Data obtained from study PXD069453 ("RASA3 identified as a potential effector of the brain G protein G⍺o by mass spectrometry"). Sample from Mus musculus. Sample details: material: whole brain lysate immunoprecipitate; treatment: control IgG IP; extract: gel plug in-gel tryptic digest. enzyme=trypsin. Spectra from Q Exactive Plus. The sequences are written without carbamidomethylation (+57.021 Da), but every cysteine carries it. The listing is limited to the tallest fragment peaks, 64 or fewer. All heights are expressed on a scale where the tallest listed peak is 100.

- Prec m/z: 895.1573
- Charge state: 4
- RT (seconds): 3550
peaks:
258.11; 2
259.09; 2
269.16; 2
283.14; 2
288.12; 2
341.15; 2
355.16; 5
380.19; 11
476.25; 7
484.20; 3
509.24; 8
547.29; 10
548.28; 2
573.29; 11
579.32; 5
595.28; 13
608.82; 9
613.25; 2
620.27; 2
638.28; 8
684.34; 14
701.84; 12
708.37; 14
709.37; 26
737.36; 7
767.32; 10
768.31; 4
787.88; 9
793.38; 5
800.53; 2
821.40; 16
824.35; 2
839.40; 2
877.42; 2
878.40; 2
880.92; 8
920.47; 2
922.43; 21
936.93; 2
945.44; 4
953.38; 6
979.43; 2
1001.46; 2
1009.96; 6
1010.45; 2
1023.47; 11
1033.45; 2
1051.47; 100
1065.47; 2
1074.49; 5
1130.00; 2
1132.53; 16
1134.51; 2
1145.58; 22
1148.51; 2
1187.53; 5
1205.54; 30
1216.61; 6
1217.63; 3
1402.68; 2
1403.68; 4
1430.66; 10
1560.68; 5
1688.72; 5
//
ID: (pyro)-QTPERPTEEPGPQEEEGETAGEAPQVHHAATER
Match confidence: firm
Molecular formula: C148H225N45O59; Share of listed intensity explained: 77%; Bond coverage: 20 of 32; Precursor neutral mass: 3576.600 Da
Peak assignments:
y4: 476.25
y5 +A: 547.29
y6 +H: 684.34
y7 +H: 821.40
y8 +V: 920.47
y10 +PQ: 1145.58
y10²⁺: 573.29
y11 +A: 1216.61
y11²⁺: 608.82
y13 +GE: 1402.68
y13²⁺: 701.84
y14²⁺ +A: 737.36
y15²⁺ +T: 787.88
y17²⁺ +GE: 880.92
y18²⁺ +E: 945.44
y19²⁺ +E: 1009.96
y20²⁺ +E: 1074.49
b5: 595.28
b7 +PT: 793.38
b8 +E: 922.43
b9 +E: 1051.47
b10 +P: 1148.51
b11 +G: 1205.54
b13 +PQ: 1430.66
b15 +EE: 1688.72
y18-NH3²⁺: 936.93
y19-NH3²⁺: 1001.46
y20-H2O²⁺: 1065.47
y21-NH3²⁺: 1130.00
b9-H2O: 1033.45
b11-H2O: 1187.53
a9: 1023.47
int QE: 258.11
int EE: 259.09
int GPQ: 283.14
int GET: 288.12
int PQE: 355.16
int PGPQ: 380.19
int PQEE: 484.20
int PGPQE: 509.24
int PGPQEE: 638.28